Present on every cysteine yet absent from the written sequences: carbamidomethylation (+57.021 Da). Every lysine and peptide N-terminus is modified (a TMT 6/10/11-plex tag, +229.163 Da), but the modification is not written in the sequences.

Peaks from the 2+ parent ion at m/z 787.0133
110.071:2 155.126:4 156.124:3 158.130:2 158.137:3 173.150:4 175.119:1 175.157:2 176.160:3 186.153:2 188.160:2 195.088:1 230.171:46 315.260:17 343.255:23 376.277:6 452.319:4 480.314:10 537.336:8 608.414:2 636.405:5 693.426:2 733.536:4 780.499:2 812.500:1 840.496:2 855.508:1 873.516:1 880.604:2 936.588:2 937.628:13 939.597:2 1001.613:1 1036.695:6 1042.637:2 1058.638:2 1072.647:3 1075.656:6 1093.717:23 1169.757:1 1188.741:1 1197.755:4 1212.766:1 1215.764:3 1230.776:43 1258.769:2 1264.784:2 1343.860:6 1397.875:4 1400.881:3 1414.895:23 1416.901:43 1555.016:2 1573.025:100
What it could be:
* IHGVGFKK	99%
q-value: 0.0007 | Protein match: Large ribosomal subunit protein eL31 (RPL31, P62899) | Observed mass: 1572.012 Da | Residues the ladder does not order: none
Annotated peaks:
ion	m/z
y1	376.277
y2	733.536
y3	880.604
y4	937.628
y5	1036.695
y6	1093.717
y7	1230.776
b1	343.255
b2	480.314
b3	537.336
b4	636.405
b5	693.426
b6	840.496
b7	1197.755
a1	315.260
a2	452.319
a4	608.414
a6	812.500
a7	1169.757
parent	1573.025
immonium H	110.071
tag ion	230.171

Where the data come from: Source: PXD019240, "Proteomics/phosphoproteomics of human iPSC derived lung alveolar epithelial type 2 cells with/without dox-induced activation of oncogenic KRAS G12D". The origin of the sample is Homo sapiens. Sample conditions: strain: iPSC line with NKX2-1 GFP and SFTPC tdTomato reporters; material: iPSC-derived alveolar epithelial type 2 cells; genotype: doxycycline-inducible KRAS G12D in AAVS1; extract: whole proteome; tmt mix: doxycycline vs vehicle. Digestion was done with trypsin. Data were collected on Q Exactive HF-X. Charge deconvolution was applied to those fragments whose charge was readable.